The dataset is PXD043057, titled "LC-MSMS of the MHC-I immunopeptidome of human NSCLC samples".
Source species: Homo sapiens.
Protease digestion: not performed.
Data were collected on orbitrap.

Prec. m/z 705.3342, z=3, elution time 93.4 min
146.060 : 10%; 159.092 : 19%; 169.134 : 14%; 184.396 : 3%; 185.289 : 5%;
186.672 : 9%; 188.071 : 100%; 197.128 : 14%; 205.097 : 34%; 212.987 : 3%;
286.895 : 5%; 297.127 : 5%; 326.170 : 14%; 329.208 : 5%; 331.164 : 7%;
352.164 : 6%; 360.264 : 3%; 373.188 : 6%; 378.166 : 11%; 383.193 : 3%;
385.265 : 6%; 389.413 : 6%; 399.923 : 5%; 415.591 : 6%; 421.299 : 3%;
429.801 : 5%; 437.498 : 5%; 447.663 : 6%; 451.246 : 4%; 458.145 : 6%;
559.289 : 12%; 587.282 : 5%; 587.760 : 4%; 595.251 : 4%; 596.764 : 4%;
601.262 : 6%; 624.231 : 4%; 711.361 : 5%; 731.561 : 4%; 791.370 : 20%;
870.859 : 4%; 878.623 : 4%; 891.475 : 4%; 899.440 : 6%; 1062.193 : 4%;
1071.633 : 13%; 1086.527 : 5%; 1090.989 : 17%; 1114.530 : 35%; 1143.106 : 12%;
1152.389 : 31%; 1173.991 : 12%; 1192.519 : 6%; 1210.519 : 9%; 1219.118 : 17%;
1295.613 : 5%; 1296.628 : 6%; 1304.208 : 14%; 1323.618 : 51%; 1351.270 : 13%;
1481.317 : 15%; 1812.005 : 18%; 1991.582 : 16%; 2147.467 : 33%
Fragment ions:
205.10,y1 +W
352.16,y2 +F
595.25,y5 +EGG
791.37,y7 +PV
1323.62,b13
1192.52,b12-H2O
596.76,b12-H2O^2
326.17,internal PVE
383.19,internal PVEG
587.28,internal PVEGGF
159.09,imm. W
Best candidate: LSDRSGM[Oxidation]TTGSTLPVEGGFW - very likely, 90%
Modified residues: oxidation on M7; Elemental formula: C91H140N24O32S; Monoisotopic mass: 2112.9786 Da; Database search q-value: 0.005; Source protein: L-xylulose reductase (DCXR, Q7Z4W1); Position in protein: 223-242; Neutral mass: 2112.981 Da; Residues whose order the peaks leave open: L1-L13, P14-V15, E16-G18
Likely co-fragmented peptide: RFFPYTSSQMF [z=2] - y2 297.13, b3 451.25, b5 711.36, b7 899.44, b9 1114.53